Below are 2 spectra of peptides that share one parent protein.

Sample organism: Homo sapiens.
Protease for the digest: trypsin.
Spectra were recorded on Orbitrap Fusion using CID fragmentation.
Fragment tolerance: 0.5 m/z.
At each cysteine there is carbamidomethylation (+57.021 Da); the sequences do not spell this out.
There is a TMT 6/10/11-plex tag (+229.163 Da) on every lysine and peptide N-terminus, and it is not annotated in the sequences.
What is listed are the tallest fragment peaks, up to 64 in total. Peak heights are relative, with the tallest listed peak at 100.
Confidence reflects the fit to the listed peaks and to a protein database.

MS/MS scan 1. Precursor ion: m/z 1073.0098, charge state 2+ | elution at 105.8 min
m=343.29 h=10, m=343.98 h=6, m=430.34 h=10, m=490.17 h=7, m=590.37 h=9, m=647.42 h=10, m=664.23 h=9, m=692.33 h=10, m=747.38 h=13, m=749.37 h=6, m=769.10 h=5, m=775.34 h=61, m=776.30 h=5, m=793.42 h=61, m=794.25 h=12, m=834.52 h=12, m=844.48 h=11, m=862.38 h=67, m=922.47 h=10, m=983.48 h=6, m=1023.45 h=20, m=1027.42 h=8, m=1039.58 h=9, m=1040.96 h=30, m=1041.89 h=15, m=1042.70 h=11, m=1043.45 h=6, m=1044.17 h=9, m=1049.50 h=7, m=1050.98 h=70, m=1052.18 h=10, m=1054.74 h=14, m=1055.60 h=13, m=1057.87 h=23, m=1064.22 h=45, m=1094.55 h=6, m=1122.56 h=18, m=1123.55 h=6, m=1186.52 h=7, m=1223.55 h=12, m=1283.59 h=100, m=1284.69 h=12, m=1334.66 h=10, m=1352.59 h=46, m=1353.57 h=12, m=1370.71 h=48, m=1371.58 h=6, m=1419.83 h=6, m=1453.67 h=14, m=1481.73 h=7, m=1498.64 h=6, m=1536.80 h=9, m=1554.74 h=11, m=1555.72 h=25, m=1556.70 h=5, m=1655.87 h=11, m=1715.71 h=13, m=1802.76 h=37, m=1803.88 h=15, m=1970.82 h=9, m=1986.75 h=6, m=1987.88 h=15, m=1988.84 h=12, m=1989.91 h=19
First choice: LSCGQSPYTETTTWER
Posterior probability: 99%
Interpreted peaks:
mz,ion
343.29,b1
430.34,b2
490.17,y3
590.37,b3
647.42,b4
692.33,y5
747.38,a5
775.34,b5
793.42,y6
794.25,y6 13C
834.52,a6
844.48,b6-H2O
862.38,b6
922.47,y7
1023.45,y8
1064.22,p-H2O 2+
1094.55,a8
1122.56,b8
1123.55,b8 13C
1186.52,y9
1223.55,b9
1283.59,y10
1284.69,y10 13C
1334.66,b10-H2O
1352.59,b10
1370.71,y11
1371.58,y11 13C
1453.67,b11
1481.73,y12-NH3
1498.64,y12
1536.80,b12-H2O
1554.74,b12
1555.72,y13
1556.70,y13 13C
1655.87,b13
1715.71,y14
1802.76,y15
1803.88,y15 13C
1970.82,b15

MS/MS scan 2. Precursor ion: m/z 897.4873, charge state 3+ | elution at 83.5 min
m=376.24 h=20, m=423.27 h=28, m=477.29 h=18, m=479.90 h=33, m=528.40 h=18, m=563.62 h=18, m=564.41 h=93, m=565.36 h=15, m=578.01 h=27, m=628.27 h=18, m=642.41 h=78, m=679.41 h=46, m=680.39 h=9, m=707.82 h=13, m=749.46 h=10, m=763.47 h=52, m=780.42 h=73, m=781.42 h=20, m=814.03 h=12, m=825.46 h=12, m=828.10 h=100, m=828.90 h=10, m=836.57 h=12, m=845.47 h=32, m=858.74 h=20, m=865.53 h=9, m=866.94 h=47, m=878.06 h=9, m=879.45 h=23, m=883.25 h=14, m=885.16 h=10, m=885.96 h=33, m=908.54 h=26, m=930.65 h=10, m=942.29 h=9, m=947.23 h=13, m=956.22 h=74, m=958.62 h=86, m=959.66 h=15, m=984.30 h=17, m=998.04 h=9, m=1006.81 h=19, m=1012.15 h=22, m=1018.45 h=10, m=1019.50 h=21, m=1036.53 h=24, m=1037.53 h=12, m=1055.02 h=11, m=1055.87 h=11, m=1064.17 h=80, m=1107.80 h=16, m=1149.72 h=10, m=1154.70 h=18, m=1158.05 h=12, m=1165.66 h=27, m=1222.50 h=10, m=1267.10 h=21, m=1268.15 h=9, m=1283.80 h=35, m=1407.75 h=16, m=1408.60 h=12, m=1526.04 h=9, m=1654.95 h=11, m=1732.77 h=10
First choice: EKEIPVEGGQEQQTDSTK
Posterior probability: 98%
Interpreted peaks:
mz,ion
376.24,y1
423.27,b3 2+
477.29,y2
479.90,b4 2+
528.40,b5 2+
564.41,y3
565.36,y3 13C
578.01,b6 2+
642.41,b7 2+
679.41,y4
680.39,y4 13C
763.47,b10 2+
780.42,y5
781.42,y5 13C
828.10,b11 2+
845.47,b3
866.94,y14 2+
908.54,y6
930.65,a4
947.23,b13-H2O 2+
956.22,b13 2+
958.62,b4
959.66,b4 13C
1006.81,b14 2+
1019.50,y7-NH3
1036.53,y7
1037.53,y7 13C
1055.02,b15-H2O 2+
1064.17,b15 2+
1107.80,b16 2+
1154.70,b6
1165.66,y8
1283.80,b7
1407.75,y11
1408.60,y11 13C
1654.95,b11
1732.77,y14

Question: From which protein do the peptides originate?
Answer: Isoform 2 of Ras GTPase-activating protein nGAP (RASAL2, Q9UJF2-2).

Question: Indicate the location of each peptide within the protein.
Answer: LSCGQSPYTETTTWER (77-92), EKEIPVEGGQEQQTDSTK (108-125).

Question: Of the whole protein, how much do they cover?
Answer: Coverage: 34 of 1280 residues, 3%.